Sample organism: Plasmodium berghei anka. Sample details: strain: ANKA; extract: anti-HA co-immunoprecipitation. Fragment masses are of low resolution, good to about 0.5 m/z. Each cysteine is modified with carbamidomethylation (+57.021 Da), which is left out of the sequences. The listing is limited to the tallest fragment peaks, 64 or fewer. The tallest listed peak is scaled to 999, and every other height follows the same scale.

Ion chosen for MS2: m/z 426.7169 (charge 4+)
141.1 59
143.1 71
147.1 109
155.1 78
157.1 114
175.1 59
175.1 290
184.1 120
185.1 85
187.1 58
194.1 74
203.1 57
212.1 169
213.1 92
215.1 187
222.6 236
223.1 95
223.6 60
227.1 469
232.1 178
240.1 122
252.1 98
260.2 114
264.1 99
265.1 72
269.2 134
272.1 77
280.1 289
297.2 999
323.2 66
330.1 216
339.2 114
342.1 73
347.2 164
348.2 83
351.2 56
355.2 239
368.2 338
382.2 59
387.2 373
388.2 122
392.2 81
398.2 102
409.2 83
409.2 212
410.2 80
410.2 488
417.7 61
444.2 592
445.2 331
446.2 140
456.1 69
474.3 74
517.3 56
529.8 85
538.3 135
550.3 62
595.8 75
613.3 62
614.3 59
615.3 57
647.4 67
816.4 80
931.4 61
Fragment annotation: y1 at 147.1, y2 at 260.2, y3 at 347.2, y7++ at 410.2, b2-H2O at 212.1
Ranked matches:
- TQFPN[Deamidated]S[Phospho]QFIIVSLK with an M+1 precursor 0.70
- T[Phospho]Q[Deamidated]FPN[Deamidated]SQFIIVSLK 0.10
- other 0.20